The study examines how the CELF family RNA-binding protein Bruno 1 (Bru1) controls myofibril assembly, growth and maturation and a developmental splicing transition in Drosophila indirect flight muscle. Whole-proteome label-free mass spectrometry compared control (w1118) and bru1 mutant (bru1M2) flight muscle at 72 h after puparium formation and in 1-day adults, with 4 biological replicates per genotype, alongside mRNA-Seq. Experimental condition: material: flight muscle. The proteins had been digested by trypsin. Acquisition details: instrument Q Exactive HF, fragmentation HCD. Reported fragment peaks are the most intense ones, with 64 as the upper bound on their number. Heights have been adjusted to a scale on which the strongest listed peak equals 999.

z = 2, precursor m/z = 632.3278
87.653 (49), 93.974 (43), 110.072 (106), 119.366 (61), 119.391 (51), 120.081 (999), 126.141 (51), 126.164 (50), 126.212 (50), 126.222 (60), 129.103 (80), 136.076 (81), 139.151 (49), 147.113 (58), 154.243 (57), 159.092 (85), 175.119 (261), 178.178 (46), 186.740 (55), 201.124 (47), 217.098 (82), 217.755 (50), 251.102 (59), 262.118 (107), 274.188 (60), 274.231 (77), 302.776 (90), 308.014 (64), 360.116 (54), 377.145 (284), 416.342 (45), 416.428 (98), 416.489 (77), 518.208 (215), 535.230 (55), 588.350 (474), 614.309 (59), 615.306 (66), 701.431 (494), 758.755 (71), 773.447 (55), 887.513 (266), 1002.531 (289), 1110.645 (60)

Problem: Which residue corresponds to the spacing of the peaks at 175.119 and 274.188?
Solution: It works out to 99.069, which fits valine (V) (residue mass 99.068).

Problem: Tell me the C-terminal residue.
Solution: Arginine (R).

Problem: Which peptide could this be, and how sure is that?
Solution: FNDWISQVVR
Estimated confidence: almost certain

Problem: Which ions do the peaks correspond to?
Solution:
m/z 120.081: F immonium
m/z 159.092: W immonium
m/z 175.119: y1
m/z 201.124: internal-IS
m/z 262.118: b2
m/z 274.188: y2
m/z 360.116: b3-NH3
m/z 377.145: b3
m/z 588.350: y5
m/z 701.431: y6
m/z 887.513: y7
m/z 1002.531: y8

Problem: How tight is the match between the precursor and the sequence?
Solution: Using the theoretical m/z of 632.3277, one obtains an error of +0.2 ppm.

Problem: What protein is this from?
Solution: Alpha-mannosidase (LManII, Q8IPB7), residues 689 to 698.